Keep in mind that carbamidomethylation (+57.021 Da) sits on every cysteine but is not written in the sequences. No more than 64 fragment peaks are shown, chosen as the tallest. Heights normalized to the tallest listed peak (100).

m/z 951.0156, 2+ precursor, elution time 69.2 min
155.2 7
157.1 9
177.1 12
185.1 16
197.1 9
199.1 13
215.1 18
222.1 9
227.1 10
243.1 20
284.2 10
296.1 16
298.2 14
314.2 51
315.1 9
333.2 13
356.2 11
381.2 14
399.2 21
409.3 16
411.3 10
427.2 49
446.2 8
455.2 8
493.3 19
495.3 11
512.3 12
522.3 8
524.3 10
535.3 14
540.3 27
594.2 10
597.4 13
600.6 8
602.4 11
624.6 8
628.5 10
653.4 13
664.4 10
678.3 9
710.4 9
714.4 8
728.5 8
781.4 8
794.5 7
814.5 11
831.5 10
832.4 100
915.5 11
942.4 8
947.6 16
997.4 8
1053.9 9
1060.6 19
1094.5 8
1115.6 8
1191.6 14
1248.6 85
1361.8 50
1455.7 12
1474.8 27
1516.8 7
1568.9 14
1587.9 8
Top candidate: ELAILLGMLDPAEK(+8)DEK(+8) - 99%
Theoretical neutral mass: 1900.0198 Da
Error: -1.7 ppm
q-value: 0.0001
Protein: Peroxiredoxin-6 (PRDX6, P30041)
Neutral mass: 1900.017 Da
Stretches of unproven order: E1-L2, P11-A12
Fragment annotation: y7 (832.4); y11 (1248.6); b3 (314.2); y12 (1361.8); b4 (427.2); b5 (540.3); y13 (1474.8); y3 (399.2); b2 (243.1); y9 (1060.6); a2 (215.1); y8 (947.6); b3-18 (296.1); b4-18 (409.3); y10 (1191.6); y3-18 (381.2); y4 (535.3); b6 (653.4); a5 (512.3); y7-18 (814.5); y2 (284.2); y5 (664.4); b7 (710.4); b5-18 (522.3); y14 (1587.9); y1 (155.2); y14(2+) (794.5)

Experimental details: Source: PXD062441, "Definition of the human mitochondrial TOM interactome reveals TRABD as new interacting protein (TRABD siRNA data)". organism=Homo sapiens. Experimental condition: strain: HEK293 Flp-In T-REx; material: whole cell lysate; medium: SILAC DMEM high glucose with 10% dialyzed FBS; time: 72 h after siRNA transfection; silac mix: TRABD siRNA versus non-targeting siRNA. Proteins were subjected to digestion with trypsin. The instrument in this experiment was Orbitrap Ascend; ions were fragmented by HCD. Fragment tolerance: 0.5 m/z.